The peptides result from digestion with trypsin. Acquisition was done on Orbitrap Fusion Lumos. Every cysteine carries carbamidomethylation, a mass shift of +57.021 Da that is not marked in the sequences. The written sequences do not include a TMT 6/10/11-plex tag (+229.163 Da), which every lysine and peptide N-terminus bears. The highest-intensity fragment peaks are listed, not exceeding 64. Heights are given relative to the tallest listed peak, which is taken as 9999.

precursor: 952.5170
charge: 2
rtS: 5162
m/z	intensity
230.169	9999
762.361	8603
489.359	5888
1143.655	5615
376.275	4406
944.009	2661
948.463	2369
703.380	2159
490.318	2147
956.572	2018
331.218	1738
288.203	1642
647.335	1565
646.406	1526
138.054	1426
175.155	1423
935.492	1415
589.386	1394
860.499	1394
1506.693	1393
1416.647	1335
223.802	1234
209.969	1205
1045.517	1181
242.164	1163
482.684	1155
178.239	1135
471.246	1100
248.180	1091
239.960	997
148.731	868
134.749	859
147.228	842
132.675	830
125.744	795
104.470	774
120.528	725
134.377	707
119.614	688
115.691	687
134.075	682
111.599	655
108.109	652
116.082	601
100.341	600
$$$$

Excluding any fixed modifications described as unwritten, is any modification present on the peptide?
None to report.

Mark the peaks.
cleaved tag: 230.169
y1: 376.275
y2: 490.318
y3: 589.386
y4: 646.406
b5: 703.380
precursor-NH3²⁺: 944.009
b7: 948.463
y7: 956.572
b8: 1045.517

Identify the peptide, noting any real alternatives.
SGSLENMPNVGVNK, probability 99%

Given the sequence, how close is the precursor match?
Calc. m/z 952.5192, error -2.3 ppm.

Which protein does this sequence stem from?
Biliverdin reductase catalytic domain-containing protein (A0ABI7VQR8), residues 131 to 144; the same sequence is also encoded elsewhere (other genes: 3).

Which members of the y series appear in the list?
y1, y2, y3, y4 and y7.

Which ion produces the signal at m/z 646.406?
mz=646.406; ion=y4; description=the last 4 residues (GVNK), charge 1+